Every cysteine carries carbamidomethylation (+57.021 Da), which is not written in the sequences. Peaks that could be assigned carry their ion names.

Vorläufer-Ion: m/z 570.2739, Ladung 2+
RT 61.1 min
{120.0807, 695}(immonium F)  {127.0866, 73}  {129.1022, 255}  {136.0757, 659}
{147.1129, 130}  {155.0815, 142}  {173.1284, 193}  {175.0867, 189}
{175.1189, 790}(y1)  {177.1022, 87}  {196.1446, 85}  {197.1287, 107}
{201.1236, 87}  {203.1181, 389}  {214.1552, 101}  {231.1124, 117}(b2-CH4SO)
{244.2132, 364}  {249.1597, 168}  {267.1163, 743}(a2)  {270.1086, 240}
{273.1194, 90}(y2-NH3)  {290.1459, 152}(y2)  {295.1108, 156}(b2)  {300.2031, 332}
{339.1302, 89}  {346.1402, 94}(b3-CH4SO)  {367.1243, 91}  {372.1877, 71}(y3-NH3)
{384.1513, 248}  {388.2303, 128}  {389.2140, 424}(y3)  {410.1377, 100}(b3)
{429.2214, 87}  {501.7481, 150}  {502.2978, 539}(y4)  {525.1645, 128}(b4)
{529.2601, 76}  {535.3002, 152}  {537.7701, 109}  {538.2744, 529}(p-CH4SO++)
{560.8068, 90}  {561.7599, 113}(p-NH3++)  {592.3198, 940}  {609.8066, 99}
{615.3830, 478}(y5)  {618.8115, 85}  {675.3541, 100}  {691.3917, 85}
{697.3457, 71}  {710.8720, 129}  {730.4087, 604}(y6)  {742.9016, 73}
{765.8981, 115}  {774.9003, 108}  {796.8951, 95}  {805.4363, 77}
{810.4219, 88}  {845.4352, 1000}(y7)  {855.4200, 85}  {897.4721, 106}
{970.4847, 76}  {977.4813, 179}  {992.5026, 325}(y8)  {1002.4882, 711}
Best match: M(+15.99)FDDLIVDR 99%
PTMs: oxidation on M1 | Elemental formula: C49H78N12O17S | Precursor error: +0.3 ppm | Share of listed intensity explained: 47% | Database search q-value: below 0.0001

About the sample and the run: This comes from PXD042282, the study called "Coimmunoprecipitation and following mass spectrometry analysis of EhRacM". The sample was taken from Entamoeba histolytica HM-1:IMSS. Proteins were cut into peptides with trypsin. Instrument | Orbitrap Fusion Lumos.